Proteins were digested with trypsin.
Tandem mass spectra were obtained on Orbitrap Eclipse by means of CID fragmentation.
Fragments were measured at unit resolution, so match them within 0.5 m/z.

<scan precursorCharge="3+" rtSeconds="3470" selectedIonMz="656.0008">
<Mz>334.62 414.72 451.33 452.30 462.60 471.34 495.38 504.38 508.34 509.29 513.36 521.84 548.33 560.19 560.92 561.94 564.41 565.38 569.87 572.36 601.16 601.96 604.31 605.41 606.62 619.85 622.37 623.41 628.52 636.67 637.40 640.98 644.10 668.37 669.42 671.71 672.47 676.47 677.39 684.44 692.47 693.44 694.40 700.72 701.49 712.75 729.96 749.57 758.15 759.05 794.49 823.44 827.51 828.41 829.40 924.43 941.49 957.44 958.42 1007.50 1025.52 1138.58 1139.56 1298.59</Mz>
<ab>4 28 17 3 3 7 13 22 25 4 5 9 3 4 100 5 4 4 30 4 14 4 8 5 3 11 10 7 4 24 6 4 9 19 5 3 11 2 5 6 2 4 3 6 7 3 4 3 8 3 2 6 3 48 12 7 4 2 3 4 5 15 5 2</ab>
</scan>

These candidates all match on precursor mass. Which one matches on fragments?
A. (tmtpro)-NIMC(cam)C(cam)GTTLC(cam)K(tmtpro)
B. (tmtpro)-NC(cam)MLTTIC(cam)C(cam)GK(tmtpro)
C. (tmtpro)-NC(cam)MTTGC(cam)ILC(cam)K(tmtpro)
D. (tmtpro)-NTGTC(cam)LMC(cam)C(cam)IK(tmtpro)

B, that is, (tmtpro)-NC(cam)MLTTIC(cam)C(cam)GK(tmtpro). In terms of matched b and y ions, the counts are 3 for A, 17 for B, 3 for C and 3 for D.

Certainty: very strong
Labelled peaks: {"414.72": "y4++", "451.33": "y1", "452.30": "y1 13C", "471.34": "y5++", "504.38": "b6-H2O++", "508.34": "y2", "509.29": "y2 13C", "521.84": "y6++", "560.92": "b7-H2O++", "569.87": "b7++", "572.36": "y7++", "619.85": "y8-H2O++", "668.37": "y3", "669.42": "y3 13C", "729.96": "b9++", "823.44": "b4", "828.41": "y4", "829.40": "y4 13C", "924.43": "b5", "941.49": "y5", "1007.50": "b6-H2O", "1025.52": "b6", "1138.58": "b7", "1139.56": "b7 13C", "1298.59": "b8"}